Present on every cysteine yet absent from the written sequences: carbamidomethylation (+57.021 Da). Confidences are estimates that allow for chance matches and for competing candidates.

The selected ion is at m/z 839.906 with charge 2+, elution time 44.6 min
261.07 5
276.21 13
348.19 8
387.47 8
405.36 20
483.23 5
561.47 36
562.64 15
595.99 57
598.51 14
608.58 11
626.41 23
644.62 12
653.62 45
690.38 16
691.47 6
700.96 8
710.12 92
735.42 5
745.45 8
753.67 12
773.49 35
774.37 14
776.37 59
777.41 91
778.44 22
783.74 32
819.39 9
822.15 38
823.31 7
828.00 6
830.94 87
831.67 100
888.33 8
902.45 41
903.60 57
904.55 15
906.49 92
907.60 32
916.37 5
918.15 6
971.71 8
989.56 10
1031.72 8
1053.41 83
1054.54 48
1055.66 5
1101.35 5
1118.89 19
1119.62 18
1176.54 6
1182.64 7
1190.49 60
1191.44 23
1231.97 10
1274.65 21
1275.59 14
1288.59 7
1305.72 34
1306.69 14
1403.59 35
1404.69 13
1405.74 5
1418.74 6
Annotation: y2+ +TR (276.21), y3+ +E (405.36), y5+ +GV (561.47), y6+ +E (690.38), y7+ +S (777.41), y8+ +E (906.49), y9+ +F (1053.41), y10+ +H (1190.49), y10++ (595.99), y11+ +D (1305.72), y11++ (653.62), y12+ +L (1418.74), y12++ (710.12), y13++ +F (783.74), b2+ +LF (261.07), b5+ +LDH (626.41), b6+ +F (773.49), b7+ +E (902.45), b8+ +S (989.56), b11+ +EGV (1274.65), b12+ +E (1403.59), y8-H2O+ (888.33), y11-NH3+ (1288.59), y11-H2O++ (644.62), y12-H2O++ (700.96), b8-H2O+ (971.71), a5+ (598.51), a6+ (745.45), p-H2O++ (830.94), y5+ M+1 (562.64), y6+ M+1 (691.47), b6+ M+1 (774.37), y7+ M+1 (778.44), y8+ M+1 (907.60), y9+ M+1 (1054.54), y10+ M+1 (1191.44), b11+ M+1 (1275.59), y11+ M+1 (1306.69), b12+ M+1 (1404.69)
Call: LFLDHFESEGVETR (99%)
PTMs: none; Chemical formula: C75H111N19O25; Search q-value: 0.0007; Neutral mass: 1677.797 Da; Residues whose order the peaks leave open: G10-V11, T13-R14

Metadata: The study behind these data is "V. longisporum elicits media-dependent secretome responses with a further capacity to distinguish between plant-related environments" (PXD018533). Species sampled: Verticillium longisporum. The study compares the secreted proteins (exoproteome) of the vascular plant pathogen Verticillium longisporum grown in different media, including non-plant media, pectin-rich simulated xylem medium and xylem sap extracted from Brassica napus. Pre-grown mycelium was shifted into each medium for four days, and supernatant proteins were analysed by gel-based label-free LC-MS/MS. Sample details: strain: Vl43; material: culture supernatant (exoproteome); medium: simulated xylem medium; time: 4 days in test medium after 4 days pre-culture. Protease: trypsin. The peptide ions were fragmented by CID; the mass spectrometer was LTQ Orbitrap Velos. Fragment m/z values are accurate only to about 0.5.